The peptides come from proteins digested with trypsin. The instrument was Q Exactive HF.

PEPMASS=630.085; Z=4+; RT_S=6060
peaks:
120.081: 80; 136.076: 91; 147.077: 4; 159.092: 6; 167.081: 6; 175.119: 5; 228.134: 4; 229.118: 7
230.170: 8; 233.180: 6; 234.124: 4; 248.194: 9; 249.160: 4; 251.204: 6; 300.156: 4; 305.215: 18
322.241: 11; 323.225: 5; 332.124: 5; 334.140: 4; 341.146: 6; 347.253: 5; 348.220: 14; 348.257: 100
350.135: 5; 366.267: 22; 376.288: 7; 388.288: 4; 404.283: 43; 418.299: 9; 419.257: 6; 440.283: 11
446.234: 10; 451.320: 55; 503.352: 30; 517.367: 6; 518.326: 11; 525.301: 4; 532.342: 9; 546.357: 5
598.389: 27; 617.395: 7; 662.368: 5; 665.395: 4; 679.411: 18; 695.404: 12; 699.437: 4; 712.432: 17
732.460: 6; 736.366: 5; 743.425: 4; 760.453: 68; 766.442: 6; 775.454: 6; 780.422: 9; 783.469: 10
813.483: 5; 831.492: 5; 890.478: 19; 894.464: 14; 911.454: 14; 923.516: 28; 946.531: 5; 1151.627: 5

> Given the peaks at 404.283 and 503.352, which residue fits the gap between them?
Delta = 99.069; match: valine (V) (residue mass 99.068).

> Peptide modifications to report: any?
Yes, specifically a TMTpro tag on the N-terminus and a TMTpro tag on K16.

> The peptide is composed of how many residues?
Its length is 16 residues.

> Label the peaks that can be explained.
451.320,y1
598.389,y2
712.432,y3
783.469,y4
946.531,y5
404.283,b1
503.352,b2
760.453,b4
923.516,b5
1151.627,b7
695.404,y3-NH3
766.442,y4-NH3
743.425,b4-NH3
376.288,a1
732.460,a4
228.134,VQ internal
229.118,ID internal
300.156,IDA internal
332.124,FSD-H2O internal
334.140,DAF internal
350.135,FSD internal
120.081,immonium F
136.076,immonium Y
305.215,tag ion

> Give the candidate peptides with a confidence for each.
(+304.21)-VVQEYIDAFSDYANFK(+304.21), very high, 99%

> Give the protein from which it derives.
Receptor-type tyrosine-protein phosphatase alpha (Ptpra, Q03348), residues 781 to 796.

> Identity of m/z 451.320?
m/z 451.320: y1, the last residue (K), charge 1+.